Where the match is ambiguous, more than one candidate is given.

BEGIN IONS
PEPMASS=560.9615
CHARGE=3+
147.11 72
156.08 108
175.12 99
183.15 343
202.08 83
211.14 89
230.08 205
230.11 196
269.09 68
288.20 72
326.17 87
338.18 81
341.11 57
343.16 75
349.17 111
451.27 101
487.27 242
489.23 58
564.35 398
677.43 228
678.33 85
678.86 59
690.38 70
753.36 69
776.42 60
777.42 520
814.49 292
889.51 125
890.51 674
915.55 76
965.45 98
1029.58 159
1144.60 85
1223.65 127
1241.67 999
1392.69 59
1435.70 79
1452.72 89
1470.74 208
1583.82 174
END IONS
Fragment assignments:
175.12	y1 +R
338.18	y2 +Y
451.27	y3 +I
564.35	y4 +L
677.43	y5 +I
814.49	y6 +H
915.55	y7 +T
1029.58	y8 +N
1144.60	y9 +D
1241.67	y10 +P
1470.74	y12 +DN
1583.82	y13 +L
211.14	b2 +PL
326.17	b3 +D
1223.65	y10-H2O
1452.72	y12-H2O
183.15	a2
202.08	int(DN-CO)
230.08	int(DN)
343.16	int(LDN)
Sequence: PLDNPDNTHILIYR
Estimated probability: 99%
PTMs: none
Calculated mass: 1679.8631 Da
Explained intensity: 58%
Bond coverage: 13 of 13
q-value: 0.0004
Measured neutral mass: 1679.863 Da

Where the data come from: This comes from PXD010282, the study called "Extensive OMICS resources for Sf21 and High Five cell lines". Species listed for the study: Spodoptera frugiperda and Trichoplusia ni. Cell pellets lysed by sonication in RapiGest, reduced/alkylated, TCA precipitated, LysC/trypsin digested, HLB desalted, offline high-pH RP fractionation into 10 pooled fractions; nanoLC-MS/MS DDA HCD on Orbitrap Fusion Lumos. Sample conditions: strain: High Five; material: cells; extract: tryptic peptides, high pH reversed-phase prefractionated; method: MaxQuant Andromeda peak list, HCD FTMS. Proteins were subjected to digestion with trypsin. The peak lists were processed by MaxQuant, which moves fragments of known charge to their 1+ m/z.